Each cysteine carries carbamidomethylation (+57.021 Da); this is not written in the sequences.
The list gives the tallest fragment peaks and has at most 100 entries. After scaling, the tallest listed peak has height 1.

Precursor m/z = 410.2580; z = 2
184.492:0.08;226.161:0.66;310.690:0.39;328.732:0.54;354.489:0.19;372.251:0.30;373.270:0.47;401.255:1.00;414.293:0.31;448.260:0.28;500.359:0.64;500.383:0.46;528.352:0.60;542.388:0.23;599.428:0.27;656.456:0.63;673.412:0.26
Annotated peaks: 328.732 y6²⁺, 401.255 p-H2O²⁺, 448.260 b4, 500.359 y4, 599.428 y5, 656.456 y6, 673.412 b6
Top candidate: YGVKKPK (0.99)
PTMs: none | Chemical formula: C39H66N10O9 | Monoisotopic mass: 818.5014 Da | Error: +0.0 ppm | Bond coverage: 5 of 6 | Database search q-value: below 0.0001 | Observed mass: 818.501 Da | Order taken from the database: K5-P6

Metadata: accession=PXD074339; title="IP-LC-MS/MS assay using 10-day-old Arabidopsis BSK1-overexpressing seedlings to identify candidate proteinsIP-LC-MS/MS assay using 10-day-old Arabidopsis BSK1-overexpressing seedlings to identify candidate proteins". Sample from Arabidopsis thaliana. The sample: material: seedlings; time: 10 days; extract: anti-GFP immunoprecipitation. Enzymatic digestion was performed using trypsin. Spectra were acquired by CID fragmentation; the instrument was timsTOF Pro.